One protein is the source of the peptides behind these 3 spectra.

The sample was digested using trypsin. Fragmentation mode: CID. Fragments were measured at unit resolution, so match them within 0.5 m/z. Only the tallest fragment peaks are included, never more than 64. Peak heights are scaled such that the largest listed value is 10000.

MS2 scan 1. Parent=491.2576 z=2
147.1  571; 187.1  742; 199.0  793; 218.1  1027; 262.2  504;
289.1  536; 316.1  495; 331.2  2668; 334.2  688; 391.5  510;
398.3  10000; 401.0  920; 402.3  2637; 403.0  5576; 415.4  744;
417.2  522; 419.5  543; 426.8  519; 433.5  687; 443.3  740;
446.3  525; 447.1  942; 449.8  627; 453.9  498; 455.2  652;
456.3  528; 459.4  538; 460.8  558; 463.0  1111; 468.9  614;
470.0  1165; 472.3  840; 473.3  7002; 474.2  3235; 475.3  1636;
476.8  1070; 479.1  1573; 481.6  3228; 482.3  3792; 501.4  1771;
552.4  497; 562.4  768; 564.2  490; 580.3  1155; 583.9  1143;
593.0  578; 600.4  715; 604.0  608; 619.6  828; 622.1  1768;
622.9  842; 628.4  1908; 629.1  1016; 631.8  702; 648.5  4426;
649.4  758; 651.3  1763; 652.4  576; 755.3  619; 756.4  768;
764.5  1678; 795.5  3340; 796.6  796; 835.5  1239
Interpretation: DAFM(ox)VALAK 99%
Peak assignments: y1 (147.1) | b2 (187.1) | y2 (218.1) | y3 (331.2) | b3 (334.2) | y7^2+ (398.3) | y4 (402.3) | precursor-H2O^2+ (482.3) | y5 (501.4) | b5 (580.3) | y6 (648.5) | y6 isotope (649.4) | b6 (651.3) | b6 isotope (652.4) | b7 (764.5) | y7 (795.5) | y7 isotope (796.6) | b8 (835.5)

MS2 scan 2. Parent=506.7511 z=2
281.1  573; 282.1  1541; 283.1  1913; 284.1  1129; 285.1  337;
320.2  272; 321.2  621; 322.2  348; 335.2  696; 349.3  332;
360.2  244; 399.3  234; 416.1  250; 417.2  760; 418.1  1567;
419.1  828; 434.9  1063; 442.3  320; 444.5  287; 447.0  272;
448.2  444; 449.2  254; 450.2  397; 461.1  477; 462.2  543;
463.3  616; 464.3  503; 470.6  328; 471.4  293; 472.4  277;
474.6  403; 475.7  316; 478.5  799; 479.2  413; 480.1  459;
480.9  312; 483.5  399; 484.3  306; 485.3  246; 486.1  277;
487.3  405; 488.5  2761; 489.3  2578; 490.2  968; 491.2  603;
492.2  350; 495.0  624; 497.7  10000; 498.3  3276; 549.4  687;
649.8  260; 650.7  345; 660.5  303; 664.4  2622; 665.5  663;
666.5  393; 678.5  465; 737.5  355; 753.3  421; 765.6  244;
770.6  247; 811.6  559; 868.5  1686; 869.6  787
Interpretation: GSGFDTLSTK 99%
Peak assignments: a4 (321.2) | y3 (335.2) | b4 (349.3) | y8^2+ (434.9) | precursor-H2O^2+ (497.7) | y5 (549.4) | b7-H2O (660.5) | y6 (664.4) | y6 isotope (665.5) | y7 (811.6) | y8 (868.5) | y8 isotope (869.6)

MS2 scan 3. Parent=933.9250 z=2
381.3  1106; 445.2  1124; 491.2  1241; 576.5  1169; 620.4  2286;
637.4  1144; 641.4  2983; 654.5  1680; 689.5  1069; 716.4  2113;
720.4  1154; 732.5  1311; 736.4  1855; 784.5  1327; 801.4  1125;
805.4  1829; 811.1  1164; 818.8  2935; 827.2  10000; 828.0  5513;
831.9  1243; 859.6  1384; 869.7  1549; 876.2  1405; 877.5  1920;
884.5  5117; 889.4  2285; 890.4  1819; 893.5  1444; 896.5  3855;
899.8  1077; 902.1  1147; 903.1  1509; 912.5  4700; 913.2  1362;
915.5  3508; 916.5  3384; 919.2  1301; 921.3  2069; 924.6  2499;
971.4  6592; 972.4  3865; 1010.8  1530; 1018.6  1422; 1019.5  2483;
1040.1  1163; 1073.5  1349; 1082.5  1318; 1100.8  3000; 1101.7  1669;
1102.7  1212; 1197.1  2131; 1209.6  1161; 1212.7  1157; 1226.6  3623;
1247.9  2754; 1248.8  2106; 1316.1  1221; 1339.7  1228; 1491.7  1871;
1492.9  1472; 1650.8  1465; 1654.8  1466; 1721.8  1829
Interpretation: VIYDEFESNEIM(ox)YAK 99%
Peak assignments: y3 (381.3) | b4 (491.2) | b5 (620.4) | y5 (641.4) | y7 (884.5) | b7 (896.5) | y8 (971.4) | y8 isotope (972.4) | y9-H2O (1082.5) | b10-NH3 (1209.6) | b10 (1226.6) | b11 (1339.7) | y12 (1491.7) | y13 (1654.8)

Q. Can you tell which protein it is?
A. Spermidine/putrescine transport system permease protein (SAMN02745229_00526, A0A1M5T9C5, Butyrivibrio fibrisolvens).

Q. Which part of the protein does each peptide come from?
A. GSGFDTLSTK (207-216), VIYDEFESNEIMYAK (329-343), DAFMVALAK (447-455).

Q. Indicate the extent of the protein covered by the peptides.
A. 5% of the sequence (34 out of 626 residues).